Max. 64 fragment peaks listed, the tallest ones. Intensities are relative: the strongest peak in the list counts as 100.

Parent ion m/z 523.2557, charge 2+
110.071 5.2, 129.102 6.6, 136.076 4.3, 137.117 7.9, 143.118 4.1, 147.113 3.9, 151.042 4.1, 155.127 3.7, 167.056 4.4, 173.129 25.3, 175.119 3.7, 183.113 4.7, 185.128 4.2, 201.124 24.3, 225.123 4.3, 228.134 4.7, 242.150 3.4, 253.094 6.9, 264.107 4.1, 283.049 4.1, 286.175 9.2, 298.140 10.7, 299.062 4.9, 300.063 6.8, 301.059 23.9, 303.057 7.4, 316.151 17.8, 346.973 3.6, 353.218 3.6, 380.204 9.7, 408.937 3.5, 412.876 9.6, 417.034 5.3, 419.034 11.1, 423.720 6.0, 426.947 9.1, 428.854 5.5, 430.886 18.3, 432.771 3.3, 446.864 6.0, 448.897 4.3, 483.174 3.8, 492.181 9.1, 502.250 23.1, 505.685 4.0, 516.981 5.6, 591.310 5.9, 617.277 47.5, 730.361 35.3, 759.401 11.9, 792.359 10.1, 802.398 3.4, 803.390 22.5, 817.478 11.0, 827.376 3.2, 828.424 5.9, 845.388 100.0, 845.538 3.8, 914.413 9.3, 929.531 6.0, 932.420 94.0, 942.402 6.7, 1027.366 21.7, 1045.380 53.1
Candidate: LSDLDSETR(+10) (confidence 0.99)
Modifications: a heavy SILAC label on R9 | Theoretical neutral mass: 1044.4963 Da | Precursor mass error: +0.5 ppm | Bonds covered: 7 of 8
Annotated peaks:
185.13	y1
286.18	y2
502.25	y4
617.28	y5
730.36	y6
845.39	y7
932.42	y8
201.12	b2
316.15	b3
827.38	y7-H2O
914.41	y8-H2O
183.11	b2-H2O
298.14	b3-H2O
173.13	a2

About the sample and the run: Organism(s): Homo sapiens. Cleaved with trypsin. Mass spectrometer: Orbitrap Fusion Lumos. The software merged each recognised isotope cluster into one peak at charge 1.